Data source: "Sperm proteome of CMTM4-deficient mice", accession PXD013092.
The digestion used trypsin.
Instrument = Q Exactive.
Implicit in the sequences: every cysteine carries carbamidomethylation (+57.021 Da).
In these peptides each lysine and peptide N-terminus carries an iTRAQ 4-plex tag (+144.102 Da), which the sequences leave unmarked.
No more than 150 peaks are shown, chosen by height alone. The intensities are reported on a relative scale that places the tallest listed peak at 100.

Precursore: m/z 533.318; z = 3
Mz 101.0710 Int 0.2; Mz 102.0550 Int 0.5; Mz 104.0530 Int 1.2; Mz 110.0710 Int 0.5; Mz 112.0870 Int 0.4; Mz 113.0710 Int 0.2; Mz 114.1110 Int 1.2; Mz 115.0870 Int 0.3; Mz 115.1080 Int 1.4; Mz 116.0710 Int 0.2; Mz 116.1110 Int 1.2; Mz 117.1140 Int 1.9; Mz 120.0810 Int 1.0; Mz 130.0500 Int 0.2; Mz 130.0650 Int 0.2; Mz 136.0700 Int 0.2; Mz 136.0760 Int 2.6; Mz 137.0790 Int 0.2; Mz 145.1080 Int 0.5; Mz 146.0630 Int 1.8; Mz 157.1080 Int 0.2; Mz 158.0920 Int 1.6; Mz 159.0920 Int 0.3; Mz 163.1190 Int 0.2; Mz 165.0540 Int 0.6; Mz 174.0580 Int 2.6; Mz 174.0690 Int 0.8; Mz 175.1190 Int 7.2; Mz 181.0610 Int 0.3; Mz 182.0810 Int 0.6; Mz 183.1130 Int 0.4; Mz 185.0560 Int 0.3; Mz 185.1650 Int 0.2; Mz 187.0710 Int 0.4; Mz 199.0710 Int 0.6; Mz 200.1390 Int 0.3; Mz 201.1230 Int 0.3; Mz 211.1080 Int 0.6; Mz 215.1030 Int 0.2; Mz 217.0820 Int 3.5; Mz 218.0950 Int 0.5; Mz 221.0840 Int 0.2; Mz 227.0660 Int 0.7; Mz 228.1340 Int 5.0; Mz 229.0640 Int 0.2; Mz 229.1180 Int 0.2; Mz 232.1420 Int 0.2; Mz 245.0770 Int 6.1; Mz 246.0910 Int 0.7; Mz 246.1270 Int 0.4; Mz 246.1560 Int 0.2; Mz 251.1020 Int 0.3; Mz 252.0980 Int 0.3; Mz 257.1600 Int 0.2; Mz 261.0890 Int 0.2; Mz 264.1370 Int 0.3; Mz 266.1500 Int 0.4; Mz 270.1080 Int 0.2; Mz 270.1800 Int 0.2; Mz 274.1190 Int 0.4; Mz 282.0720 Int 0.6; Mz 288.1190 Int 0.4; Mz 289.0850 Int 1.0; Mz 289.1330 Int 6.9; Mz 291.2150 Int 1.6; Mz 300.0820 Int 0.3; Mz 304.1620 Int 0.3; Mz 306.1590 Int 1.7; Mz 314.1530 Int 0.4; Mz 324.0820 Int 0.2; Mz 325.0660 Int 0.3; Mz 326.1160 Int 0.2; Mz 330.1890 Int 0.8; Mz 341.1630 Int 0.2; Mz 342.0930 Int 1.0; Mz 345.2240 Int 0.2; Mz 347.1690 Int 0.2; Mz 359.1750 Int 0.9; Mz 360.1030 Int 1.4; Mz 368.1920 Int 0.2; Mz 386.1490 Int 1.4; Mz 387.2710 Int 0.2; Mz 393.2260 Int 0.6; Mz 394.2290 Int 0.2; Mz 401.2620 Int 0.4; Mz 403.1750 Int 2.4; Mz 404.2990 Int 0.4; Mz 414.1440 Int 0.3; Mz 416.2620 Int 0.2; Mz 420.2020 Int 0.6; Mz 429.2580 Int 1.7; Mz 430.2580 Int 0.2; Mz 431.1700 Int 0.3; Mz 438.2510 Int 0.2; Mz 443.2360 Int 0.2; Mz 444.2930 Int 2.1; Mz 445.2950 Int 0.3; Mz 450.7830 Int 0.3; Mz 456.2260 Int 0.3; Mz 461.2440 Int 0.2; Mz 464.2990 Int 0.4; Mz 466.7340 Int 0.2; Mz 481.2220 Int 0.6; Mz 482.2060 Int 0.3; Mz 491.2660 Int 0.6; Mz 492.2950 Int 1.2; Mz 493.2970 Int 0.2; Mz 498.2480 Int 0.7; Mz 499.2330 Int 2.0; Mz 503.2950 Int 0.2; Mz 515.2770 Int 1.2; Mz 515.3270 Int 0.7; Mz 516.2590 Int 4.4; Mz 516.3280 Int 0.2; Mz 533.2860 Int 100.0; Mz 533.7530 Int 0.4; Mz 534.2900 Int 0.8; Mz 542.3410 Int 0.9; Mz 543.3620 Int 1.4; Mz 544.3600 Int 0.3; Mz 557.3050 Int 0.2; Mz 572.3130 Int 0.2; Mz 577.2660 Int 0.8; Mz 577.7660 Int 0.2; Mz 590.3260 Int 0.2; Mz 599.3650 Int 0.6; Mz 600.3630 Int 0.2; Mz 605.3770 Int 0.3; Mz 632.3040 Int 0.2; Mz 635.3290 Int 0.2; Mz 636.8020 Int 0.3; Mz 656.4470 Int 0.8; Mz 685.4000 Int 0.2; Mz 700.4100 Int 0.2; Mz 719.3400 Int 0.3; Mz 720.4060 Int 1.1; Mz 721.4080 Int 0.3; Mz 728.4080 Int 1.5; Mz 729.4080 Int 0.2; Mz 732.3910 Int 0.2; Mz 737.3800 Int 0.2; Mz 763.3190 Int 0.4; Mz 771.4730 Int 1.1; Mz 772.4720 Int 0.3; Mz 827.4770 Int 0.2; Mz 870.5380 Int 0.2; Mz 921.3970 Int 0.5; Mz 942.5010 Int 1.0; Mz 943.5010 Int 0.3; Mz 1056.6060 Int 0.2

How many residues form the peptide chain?
It contains 14 residues.

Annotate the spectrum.
- 175.12: y1+
- 387.27: y3+
- 444.29: y4+
- 543.36: y5+
- 656.45: y6+
- 771.47: y7+
- 870.54: y8+
- 1056.61: y10+
- 330.19: b2+
- 429.26: b3+
- 542.34: b4+
- 599.37: b5+
- 728.41: b6+
- 827.48: b7+
- 942.50: b8+
- 157.11: y1-H2O+
- 158.09: y1-NH3+
- 257.16: y2-NH3+
- 401.26: a3+
- 700.41: a6+
- 270.18: internal VLG
- 101.07: immonium Q
- 102.06: immonium E
- 112.09: immonium R-NH3
- 145.11: intact tag
- 114.11: tag reporter
- 115.11: tag reporter
- 116.11: tag reporter
- 117.11: tag reporter
- 430.26: b3+ isotope
- 445.30: y4+ isotope
- 600.36: b5+ isotope
- 729.41: b6+ isotope
- 772.47: y7+ isotope
- 943.50: b8+ isotope

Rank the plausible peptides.
1. GQVLGEVDLVGIVR: 99%

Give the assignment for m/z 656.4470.
m/z 656.4470 is labelled y6+, which refers to the last 6 residues (LVGIVR), charge 1+.

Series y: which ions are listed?
y1, y3, y4, y5, y6, y7, y8 and y10.

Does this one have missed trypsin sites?
The peptide contains none.

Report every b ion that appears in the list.
b2, b3, b4, b5, b6, b7 and b8.